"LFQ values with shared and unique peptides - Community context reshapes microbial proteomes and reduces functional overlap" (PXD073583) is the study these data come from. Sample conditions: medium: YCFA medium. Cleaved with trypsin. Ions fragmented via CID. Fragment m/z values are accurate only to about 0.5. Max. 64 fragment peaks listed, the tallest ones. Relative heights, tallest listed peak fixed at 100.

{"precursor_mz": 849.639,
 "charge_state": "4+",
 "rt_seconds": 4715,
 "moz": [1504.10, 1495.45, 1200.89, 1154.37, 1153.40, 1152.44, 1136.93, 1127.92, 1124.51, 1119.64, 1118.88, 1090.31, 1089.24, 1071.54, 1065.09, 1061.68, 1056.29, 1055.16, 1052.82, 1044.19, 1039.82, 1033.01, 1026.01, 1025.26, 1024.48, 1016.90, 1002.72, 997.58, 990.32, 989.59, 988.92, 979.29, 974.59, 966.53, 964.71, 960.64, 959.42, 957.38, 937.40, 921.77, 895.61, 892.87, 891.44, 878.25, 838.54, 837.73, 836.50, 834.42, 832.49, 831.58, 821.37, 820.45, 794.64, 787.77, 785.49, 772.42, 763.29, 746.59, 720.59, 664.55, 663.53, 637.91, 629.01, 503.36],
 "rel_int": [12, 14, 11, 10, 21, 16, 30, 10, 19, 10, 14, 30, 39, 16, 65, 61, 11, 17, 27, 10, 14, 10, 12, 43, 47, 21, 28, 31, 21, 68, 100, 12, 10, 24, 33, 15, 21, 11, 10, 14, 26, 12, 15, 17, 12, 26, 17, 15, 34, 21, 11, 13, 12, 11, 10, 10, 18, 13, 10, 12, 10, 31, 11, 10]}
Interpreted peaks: 503.36: y4 | 820.45: y7 | 891.44: y8 | 637.91: y12++ | 997.58: y19++ | 1055.16: y20++ | 1136.93: y21++ | 1200.89: y22++ | 1124.51: b9 | 1026.01: b17++ | 1061.68: b18++
Candidates, best first:
#1 DFIQNNYTQYDGDESFLAGPTQATDTLWGK: probable
Modifications: none
Calculated mass: 3394.5266 Da
Bonds covered: 9 of 29
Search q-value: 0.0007
Species: Butyrivibrio fibrisolvens
Residues the ladder does not order: D1-T8, G12-L17, G19-Q22, T24-T26, L27-K30